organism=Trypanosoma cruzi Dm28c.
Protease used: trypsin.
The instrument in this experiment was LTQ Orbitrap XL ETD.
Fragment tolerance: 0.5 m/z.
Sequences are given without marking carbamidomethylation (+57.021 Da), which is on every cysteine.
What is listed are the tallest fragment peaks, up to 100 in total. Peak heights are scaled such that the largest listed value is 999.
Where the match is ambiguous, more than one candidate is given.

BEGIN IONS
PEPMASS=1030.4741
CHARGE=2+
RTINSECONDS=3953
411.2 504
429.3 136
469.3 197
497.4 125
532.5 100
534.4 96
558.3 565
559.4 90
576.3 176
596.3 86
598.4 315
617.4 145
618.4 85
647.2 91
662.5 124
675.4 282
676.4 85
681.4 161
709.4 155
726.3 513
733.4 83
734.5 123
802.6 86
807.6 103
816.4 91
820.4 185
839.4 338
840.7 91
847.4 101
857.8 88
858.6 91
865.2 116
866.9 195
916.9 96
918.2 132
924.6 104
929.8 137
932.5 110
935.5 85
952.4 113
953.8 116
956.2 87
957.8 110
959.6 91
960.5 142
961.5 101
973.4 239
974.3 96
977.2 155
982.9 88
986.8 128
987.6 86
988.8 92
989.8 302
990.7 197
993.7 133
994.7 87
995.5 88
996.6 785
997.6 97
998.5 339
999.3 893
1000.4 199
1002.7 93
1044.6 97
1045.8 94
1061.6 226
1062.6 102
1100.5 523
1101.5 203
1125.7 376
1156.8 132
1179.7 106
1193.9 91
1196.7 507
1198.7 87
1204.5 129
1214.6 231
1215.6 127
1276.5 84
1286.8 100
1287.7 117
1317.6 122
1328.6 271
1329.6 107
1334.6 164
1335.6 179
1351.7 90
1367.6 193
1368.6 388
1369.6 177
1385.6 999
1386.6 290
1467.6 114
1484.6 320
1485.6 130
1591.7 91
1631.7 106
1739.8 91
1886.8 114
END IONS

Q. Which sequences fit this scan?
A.
#1 [+26.0157]-MAVTFVGNNTCIQEM[+15.9949]FR [highly likely]

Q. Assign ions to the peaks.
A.
b4-H2O	411.2
b4	429.3
y3	469.3
b5-H2O	558.3
b5-H2O iso1	559.4
b5	576.3
y4	598.4
b6	675.4
b6 iso1	676.4
y5	726.3
y13++	816.4
y6	839.4
y14++	866.9
a9	932.5
b9	960.5
b9 iso1	961.5
y7	999.3
y7 iso1	1000.4
b10	1061.6
b10 iso1	1062.6
y8	1100.5
y8 iso1	1101.5
b11-NH3	1204.5
y9	1214.6
y9 iso1	1215.6
b12-NH3	1317.6
y10	1328.6
y10 iso1	1329.6
b12	1334.6
y11-H2O	1367.6
y11-NH3	1368.6
y11-NH3 iso1	1369.6
y11	1385.6
y11 iso1	1386.6
y12	1484.6
y12 iso1	1485.6
b14	1591.7
y13	1631.7

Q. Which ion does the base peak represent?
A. m/z 1385.6 corresponds to y11, i.e. the last 11 residues (GNNTCIQEMFR), charge 1+.